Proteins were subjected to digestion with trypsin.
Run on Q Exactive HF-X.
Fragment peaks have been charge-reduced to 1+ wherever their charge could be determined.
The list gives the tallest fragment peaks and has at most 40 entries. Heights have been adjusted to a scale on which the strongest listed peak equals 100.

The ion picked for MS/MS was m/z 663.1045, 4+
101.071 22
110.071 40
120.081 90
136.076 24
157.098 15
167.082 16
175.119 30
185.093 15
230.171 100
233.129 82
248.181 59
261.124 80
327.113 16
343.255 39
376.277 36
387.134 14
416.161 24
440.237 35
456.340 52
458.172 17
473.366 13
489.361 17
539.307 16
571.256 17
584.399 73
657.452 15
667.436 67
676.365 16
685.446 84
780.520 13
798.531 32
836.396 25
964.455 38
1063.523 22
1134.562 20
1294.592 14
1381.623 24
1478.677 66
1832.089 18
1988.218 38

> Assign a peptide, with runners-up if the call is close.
{"[TMT6plex]-LLQTLPYLPSC[Carbamidomethyl]AVQC[Carbamidomethyl]HVGHAR": 0.99}

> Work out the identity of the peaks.
- cleaved tag, 230.17
- b4, 685.45
- int(PY-CO), 233.13
- int(PY), 261.12
- b3, 584.40
- b4-H2O, 667.44
- y13, 1478.68
- b2, 456.34
- imm. H, 110.07
- b1, 343.26
- y8, 964.46
- y4, 440.24
- b5, 798.53
- y1, 175.12
- y7, 836.40
- imm. Y, 136.08
- int(PSC[Carbamidomethyl]A), 416.16
- y12, 1381.62
- imm. Q, 101.07
- y9, 1063.52
- y10, 1134.56
- int(PS-H2O), 167.08
- y5, 539.31
- y6, 676.37
- int(VG), 157.10
- int(PS), 185.09
- a4, 657.45
- y11, 1294.59
- b5-H2O, 780.52

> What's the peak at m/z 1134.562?
m/z 1134.562, ion y10, the last 10 residues (AVQCHVGHAR), charge 1+.

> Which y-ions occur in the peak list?
y1, y4, y5, y6, y7, y8, y9, y10, y11, y12 and y13.